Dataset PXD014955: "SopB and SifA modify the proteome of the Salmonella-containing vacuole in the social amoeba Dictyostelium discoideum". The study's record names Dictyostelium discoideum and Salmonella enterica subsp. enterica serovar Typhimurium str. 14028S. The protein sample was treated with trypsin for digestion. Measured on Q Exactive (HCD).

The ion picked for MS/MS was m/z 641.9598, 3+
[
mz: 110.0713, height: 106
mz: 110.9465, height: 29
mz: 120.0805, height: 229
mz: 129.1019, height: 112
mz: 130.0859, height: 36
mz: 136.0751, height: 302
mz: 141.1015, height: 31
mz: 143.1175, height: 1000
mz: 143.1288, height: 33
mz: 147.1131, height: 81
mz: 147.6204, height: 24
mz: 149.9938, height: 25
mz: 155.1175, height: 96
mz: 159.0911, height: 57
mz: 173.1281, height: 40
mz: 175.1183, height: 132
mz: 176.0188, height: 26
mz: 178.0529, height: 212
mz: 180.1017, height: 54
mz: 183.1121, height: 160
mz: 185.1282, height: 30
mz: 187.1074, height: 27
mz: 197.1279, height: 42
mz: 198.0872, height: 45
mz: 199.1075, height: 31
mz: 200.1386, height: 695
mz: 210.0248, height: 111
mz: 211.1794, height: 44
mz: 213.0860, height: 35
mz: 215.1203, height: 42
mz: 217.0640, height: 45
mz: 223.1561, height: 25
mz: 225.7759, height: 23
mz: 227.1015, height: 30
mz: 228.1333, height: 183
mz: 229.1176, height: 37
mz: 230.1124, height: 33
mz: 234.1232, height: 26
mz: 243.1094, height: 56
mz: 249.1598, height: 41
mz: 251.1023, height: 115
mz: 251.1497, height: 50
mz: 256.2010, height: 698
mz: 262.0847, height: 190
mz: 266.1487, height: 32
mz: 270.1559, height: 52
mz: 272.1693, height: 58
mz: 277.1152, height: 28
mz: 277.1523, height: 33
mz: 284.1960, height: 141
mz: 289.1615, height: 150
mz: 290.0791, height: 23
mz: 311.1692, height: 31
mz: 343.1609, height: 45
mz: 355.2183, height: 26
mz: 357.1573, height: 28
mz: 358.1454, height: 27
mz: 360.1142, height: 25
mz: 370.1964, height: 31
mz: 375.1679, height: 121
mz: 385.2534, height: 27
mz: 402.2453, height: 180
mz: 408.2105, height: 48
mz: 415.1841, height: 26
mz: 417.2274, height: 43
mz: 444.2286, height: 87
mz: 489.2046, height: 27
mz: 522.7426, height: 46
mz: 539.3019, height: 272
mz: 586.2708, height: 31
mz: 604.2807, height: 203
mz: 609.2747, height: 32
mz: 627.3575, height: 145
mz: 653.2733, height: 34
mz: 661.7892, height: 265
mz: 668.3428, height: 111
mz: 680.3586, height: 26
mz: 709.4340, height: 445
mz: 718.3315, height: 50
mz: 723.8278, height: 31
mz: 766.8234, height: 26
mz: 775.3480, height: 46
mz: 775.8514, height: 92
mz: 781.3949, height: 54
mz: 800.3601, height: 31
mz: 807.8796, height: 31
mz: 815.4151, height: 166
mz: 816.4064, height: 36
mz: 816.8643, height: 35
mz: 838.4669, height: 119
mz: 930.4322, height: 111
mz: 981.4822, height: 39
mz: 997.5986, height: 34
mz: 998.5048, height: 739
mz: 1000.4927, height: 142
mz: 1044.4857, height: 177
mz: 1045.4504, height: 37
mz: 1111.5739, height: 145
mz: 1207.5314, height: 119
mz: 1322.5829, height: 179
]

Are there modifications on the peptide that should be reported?
Yes (oxidation on M3).

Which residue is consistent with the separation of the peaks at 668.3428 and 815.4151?
With a residue mass of 147.0684, phenylalanine (F) matches the gap of 147.0723.

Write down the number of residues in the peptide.
Its length is 15 residues.

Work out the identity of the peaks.
- immonium H, 110.0713
- immonium F, 120.0805
- immonium Y, 136.0751
- y1, 175.1183
- a2, 200.1386
- b2, 228.1333
- y4²⁺, 270.1559
- y2, 289.1615
- b3-CH4SO, 311.1692
- internal NID, 343.1609
- b3-H2O, 357.1573
- b3-NH3, 358.1454
- b3, 375.1679
- y3, 402.2453
- y6²⁺, 408.2105
- b4, 489.2046
- y8²⁺, 522.7426
- y4, 539.3019
- y9²⁺, 604.2807
- y10-NH3²⁺, 653.2733
- y10²⁺, 661.7892
- y5, 668.3428
- y11²⁺, 718.3315
- y12²⁺, 775.3480
- y6, 815.4151
- y7, 930.4322
- y8, 1044.4857
- b9-CH4SO, 1045.4504
- y9, 1207.5314
- y10, 1322.5829

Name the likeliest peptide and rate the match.
1. NLM(+15.99)NIDYNDFEHLNR | very high

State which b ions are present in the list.
b2, b3 and b4.

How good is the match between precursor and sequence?
-0.3 ppm, based on a calculated m/z of 641.9600.